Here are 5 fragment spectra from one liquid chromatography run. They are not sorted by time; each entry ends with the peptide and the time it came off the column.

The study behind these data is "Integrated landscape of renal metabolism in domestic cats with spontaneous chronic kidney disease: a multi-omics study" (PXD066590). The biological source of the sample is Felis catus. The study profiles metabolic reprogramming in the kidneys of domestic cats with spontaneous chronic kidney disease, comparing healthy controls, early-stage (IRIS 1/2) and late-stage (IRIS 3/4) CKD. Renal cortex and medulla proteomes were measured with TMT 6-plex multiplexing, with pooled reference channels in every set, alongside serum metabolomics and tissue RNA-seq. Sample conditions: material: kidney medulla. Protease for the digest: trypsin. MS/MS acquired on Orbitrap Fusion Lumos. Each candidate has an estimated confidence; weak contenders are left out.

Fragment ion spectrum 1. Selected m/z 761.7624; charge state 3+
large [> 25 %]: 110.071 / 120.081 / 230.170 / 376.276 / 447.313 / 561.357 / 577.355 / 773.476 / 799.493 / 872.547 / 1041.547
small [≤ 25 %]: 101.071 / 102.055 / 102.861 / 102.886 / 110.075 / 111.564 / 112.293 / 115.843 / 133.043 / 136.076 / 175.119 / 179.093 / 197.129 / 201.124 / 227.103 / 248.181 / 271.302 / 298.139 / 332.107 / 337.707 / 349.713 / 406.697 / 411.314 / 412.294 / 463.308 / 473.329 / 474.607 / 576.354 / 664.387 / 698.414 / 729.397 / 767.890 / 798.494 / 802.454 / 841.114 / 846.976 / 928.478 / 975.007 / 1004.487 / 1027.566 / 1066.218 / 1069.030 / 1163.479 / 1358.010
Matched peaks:
* 230.170 = tag ion
* 376.276 = y1
* 577.355 = b3
* 773.476 = b5
* 120.081 = imm(F)
* 110.071 = imm(H)
* 561.357 = y3
* 872.547 = b6
* 447.313 = y2
* 1041.547 = y7
* 698.414 = y4
* 101.071 = imm(Q)
* 928.478 = y6
* 349.713 = y4 2+
* 197.129 = PV internal
* 102.055 = imm(E)
Peptide call: [+229.1629]-SLFPVVLEQLDDHNAK[+229.1629] [99%]
Elution time: 141.4 minutes

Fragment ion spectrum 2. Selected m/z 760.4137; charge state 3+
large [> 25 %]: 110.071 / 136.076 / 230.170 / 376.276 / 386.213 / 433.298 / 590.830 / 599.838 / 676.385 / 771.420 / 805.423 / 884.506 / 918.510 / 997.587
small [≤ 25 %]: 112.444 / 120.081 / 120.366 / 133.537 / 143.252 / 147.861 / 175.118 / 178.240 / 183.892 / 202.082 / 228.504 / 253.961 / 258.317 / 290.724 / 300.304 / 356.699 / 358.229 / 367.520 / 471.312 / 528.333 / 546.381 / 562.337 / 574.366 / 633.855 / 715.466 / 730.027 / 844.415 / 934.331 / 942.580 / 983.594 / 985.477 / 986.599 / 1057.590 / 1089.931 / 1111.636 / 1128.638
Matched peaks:
* 771.420 = b5
* 433.298 = y2
* 884.506 = b6
* 230.170 = tag ion
* 676.385 = y4
* 997.587 = b7
* 805.423 = y5
* 376.276 = y1
* 136.076 = imm(Y)
* 918.510 = y6
* 358.229 = b1
* 471.312 = b2
* 562.337 = y3
* 528.333 = b3
* 1111.636 = b8
* 202.082 = NS internal
Peptide call: [+229.1629]-QLGQDLLNSYIENEGK[+229.1629] [99%]
Elution time: 139.3 minutes

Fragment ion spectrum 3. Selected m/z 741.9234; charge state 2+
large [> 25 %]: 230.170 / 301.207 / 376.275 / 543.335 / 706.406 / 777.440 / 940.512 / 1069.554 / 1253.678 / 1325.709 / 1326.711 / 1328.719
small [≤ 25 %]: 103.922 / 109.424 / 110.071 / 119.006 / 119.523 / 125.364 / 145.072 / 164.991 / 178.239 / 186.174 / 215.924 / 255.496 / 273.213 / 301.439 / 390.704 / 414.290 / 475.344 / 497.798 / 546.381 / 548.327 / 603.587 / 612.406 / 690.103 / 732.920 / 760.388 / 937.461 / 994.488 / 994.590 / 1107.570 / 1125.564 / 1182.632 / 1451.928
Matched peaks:
* 230.170 = tag ion
* 376.275 = y1
* 777.440 = b5
* 543.335 = b3
* 301.207 = b1
* 940.512 = y6
* 1069.554 = y7
* 546.381 = y3
* 273.213 = a1
* 994.488 = b7
* 1182.632 = y8
* 414.290 = b2
* 937.461 = b6
* 1107.570 = b8
* 732.920 = prec-H2O 2+
Peptide call: [+229.1629]-ALEYAC[+57.0215]GIK[+229.1629] [99%]
Elution time: 76.9 minutes

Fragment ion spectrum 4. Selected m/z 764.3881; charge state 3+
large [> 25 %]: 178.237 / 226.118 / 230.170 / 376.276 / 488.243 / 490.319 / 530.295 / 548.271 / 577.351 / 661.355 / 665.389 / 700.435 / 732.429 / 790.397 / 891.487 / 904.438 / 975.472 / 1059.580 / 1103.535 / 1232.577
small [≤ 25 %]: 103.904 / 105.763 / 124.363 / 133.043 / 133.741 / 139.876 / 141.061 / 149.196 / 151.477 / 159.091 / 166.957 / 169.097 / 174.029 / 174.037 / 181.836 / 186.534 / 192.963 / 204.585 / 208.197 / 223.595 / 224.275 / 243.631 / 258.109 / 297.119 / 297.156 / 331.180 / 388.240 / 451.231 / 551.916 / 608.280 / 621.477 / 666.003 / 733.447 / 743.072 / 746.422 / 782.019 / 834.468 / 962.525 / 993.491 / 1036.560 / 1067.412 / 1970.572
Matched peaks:
* 1059.580 = y8
* 790.397 = b5
* 577.351 = y3
* 548.271 = b3
* 661.355 = b4
* 230.170 = tag ion
* 975.472 = b7
* 376.276 = y1
* 904.438 = b6
* 891.487 = y6
* 490.319 = y2
* 1232.577 = b9
* 1103.535 = b8
* 530.295 = y8 2+
* 226.118 = PAG internal
* 258.109 = QE internal
* 834.468 = y5
* 169.097 = PA internal
* 297.156 = PAGA internal
* 388.240 = b2
* 159.091 = imm(W)
* 962.525 = y7
* 133.043 = imm(C(cam))
Peptide call: [+229.1629]-SAC[+57.0215]LENAQEPAGAWSNK[+229.1629] [99%]
Elution time: 72.6 minutes

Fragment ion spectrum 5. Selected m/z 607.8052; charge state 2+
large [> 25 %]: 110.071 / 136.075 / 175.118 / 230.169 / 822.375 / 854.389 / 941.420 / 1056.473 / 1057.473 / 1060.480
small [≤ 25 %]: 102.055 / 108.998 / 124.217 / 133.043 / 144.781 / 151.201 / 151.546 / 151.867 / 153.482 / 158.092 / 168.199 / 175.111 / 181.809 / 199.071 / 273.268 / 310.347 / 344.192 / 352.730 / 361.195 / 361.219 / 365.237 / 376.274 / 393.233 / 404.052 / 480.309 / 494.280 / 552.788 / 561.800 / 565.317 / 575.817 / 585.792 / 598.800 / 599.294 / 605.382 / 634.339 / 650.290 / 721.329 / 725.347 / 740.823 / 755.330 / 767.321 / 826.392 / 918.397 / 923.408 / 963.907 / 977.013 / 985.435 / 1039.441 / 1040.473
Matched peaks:
* 175.118 = y1
* 230.169 = tag ion
* 854.389 = b5
* 941.420 = b6
* 136.075 = imm(Y)
* 822.375 = y7
* 565.317 = b3
* 361.219 = y3
* 725.347 = b4
* 393.233 = b1
* 494.280 = b2
* 598.800 = prec-H2O 2+
* 923.408 = b6-H2O
* 826.392 = a5
* 133.043 = imm(C(cam))
* 344.192 = y3-NH3
* 158.092 = y1-NH3
* 650.290 = y5
* 365.237 = a1
* 721.329 = y6
* 599.294 = prec-NH3 2+
* 102.055 = imm(E)
Peptide call: [+229.1629]-YTAC[+57.0215]ESVR [99%]
Elution time: 22.3 minutes